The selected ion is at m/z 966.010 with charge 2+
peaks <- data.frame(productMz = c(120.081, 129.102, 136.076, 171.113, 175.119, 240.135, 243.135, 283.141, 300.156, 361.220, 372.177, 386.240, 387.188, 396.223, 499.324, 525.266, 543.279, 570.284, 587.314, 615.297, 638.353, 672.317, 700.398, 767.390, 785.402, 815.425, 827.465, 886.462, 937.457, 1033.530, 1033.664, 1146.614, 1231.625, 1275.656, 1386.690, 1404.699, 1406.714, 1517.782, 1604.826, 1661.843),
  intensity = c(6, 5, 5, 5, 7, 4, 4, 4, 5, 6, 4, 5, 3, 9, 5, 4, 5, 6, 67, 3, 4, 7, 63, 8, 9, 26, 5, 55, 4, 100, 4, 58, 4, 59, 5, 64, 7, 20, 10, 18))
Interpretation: IGVGSLEELFADIPESVR
Confidence in the match: 99%
Runners-up: none
Molecular formula: C86H139N21O29; Calculated mass: 1930.0048 Da; Neutral mass: 1930.005 Da; Residues whose order the peaks leave open: I1-G2, P14-E15, S16-V17
Peak annotations: y9 at 1033.53 | y5 at 587.31 | y12 at 1404.70 | y6 at 700.40 | y11 at 1275.66 | y10 at 1146.61 | y8 at 886.46 | y7 at 815.43 | y13 at 1517.78 | y15 at 1661.84 | y14 at 1604.83 | b5-H2O at 396.22 | b8 at 785.40 | b8-H2O at 767.39 | y1 at 175.12 | imm. F at 120.08 | y3 at 361.22 | y5-NH3 at 570.28 | b2 at 171.11 | y12-H2O at 1386.69 | int. ADI at 300.16 | int. LEE at 372.18 | b7-H2O at 638.35 | int. LE at 243.14 | b12 at 1231.63 | int. GSLE at 387.19

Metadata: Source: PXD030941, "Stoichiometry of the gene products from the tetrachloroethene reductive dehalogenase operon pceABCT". Enzyme used for proteolysis: trypsin. Spectrometer: Orbitrap Exploris 480.